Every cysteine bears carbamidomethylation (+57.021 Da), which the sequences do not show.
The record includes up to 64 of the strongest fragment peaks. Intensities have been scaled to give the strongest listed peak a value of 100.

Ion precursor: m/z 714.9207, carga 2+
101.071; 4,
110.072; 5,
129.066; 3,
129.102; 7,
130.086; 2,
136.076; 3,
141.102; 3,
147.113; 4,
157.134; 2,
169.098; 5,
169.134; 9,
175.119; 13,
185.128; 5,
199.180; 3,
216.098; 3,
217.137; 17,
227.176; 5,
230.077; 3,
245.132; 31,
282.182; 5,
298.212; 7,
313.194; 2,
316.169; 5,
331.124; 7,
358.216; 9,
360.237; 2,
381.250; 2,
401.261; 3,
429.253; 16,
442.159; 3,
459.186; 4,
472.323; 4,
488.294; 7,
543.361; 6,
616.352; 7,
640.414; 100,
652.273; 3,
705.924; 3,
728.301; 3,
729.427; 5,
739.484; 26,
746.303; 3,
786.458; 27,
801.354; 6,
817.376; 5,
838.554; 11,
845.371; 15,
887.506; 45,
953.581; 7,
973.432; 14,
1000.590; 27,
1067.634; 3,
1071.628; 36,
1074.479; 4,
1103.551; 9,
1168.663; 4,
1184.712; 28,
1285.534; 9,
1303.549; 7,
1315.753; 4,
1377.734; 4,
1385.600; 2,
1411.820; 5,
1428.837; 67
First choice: LMIALTGLQGAGKR
Confidence: high
PTMs: none; Molecular formula: C62H113N19O17S; Calculated mass: 1427.8283 Da; Mass error: -1.0 ppm; Share of listed intensity explained: 51%; Backbone bonds with an ion: 10 of 13; Measured neutral mass: 1427.827 Da
Identified fragments:
175.119: y(1)
360.237: y(3)
488.294: y(5)
616.352: y(6)
786.458: y(8)
887.506: y(9)
1000.590: y(10)
1071.628: y(11)
1184.712: y(12)
1315.753: y(13)
245.132: b(2)
358.216: b(3)
429.253: b(4)
217.137: a(2)
401.261: a(4)
1428.837: precursor
298.212: internal IAL
316.169: internal MIA
101.071: imm Q

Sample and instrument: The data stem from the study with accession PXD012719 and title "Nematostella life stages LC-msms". Species of origin: Nematostella vectensis. The protease here was trypsin. MS instrument: Q Exactive. Fragment m/z values are singly charged equivalents where a charge could be assigned, and as recorded otherwise.